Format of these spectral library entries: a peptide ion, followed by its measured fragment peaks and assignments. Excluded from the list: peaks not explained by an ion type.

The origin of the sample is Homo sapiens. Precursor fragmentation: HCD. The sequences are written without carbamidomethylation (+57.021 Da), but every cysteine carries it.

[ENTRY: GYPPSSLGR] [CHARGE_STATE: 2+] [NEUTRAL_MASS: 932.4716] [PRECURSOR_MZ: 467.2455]
Ion m/z & I & annotation \\
616.345 & 100 & y6 \\
357.203 & 70 & y7(2+) \\
519.292 & 33 & y5 \\
713.398 & 31 & y7 \\
308.676 & 30 & y6(2+) \\
193.098 & 28 & a2 \\
136.077 & 16 & Y immonium \\
432.259 & 11 & y4 \\
598.334 & 5 & y6-H2O \\
221.093 & 3 & b2 \\
195.114 & 3 & internal-PP \\
175.120 & 3 & y1 \\
185.093 & 3 & internal-PS \\
599.324 & 3 & y6-NH3 \\
345.227 & 3 & y3 \\
501.280 & 3 & y5-H2O \\
695.386 & 2 & y7-H2O \\
157.098 & 2 & internal-PS-CO \\
348.197 & 2 & y7-H2O(2+) \\
696.375 & 2 & y7-NH3 \\
232.141 & 2 & y2 \\
167.119 & 2 & internal-PP-CO \\
158.093 & 1 & y1-NH3 \\
299.671 & 1 & y6-H2O(2+) \\
414.249 & 1 & y4-H2O \\
215.115 & 1 & y2-NH3 \\
385.211 & 1 & internal-PSSL \\
Estimated confidence: 0.99

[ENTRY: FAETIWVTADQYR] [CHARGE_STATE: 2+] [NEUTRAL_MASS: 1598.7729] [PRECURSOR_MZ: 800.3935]
Ion m/z & I & annotation \\
1038.502 & 100 & y8 \\
852.428 & 48 & y7 \\
753.351 & 47 & y6 \\
431.193 & 28 & b4-H2O \\
120.081 & 19 & F immonium \\
652.304 & 18 & y5 \\
219.113 & 17 & b2 \\
191.118 & 17 & a2 \\
466.238 & 16 & y3 \\
1151.588 & 16 & y9 \\
175.119 & 8 & y1 \\
449.206 & 7 & b4 \\
544.280 & 7 & b5-H2O \\
348.155 & 6 & b3 \\
1252.626 & 6 & y10 \\
159.091 & 4 & W immonium \\
136.076 & 3 & Y immonium \\
Estimated confidence: 0.99

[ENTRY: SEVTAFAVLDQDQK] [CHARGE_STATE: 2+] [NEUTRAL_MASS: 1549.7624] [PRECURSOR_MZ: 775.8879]
Ion m/z & I & annotation \\
217.082 & 100 & b2 \\
1063.537 & 69 & y9 \\
916.473 & 68 & y8 \\
746.371 & 51 & y6 \\
845.435 & 51 & y7 \\
633.284 & 33 & y5 \\
189.087 & 31 & a2 \\
316.150 & 27 & b3 \\
470.227 & 26 & b5-H2O \\
1236.619 & 24 & y11 isotope \\
1235.626 & 24 & y11 \\
518.255 & 23 & y4 \\
120.081 & 22 & F immonium \\
501.232 & 20 & y4-NH3 \\
399.188 & 19 & b4-H2O \\
147.113 & 19 & y1 \\
201.123 & 18 & internal-VT \\
275.170 & 18 & y2 \\
258.146 & 10 & y2-NH3 \\
417.198 & 9 & b4 \\
706.342 & 8 & b7 \\
688.333 & 8 & b7-H2O \\
391.199 & 8 & internal-TAFA \\
183.113 & 8 & internal-VT-H2O \\
617.288 & 7 & b6-H2O \\
219.113 & 7 & internal-AF \\
723.862 & 7 & y13-NH3(2+) \\
390.199 & 7 & y3 \\
244.092 & 6 & internal-DQ \\
257.159 & 5 & y2-H2O \\
129.102 & 5 & y1-H2O \\
320.161 & 5 & internal-TAF \\
216.097 & 5 & internal-DQ-CO \\
102.055 & 5 & E immonium \\
173.127 & 4 & internal-VT-CO \\
Estimated confidence: 0.99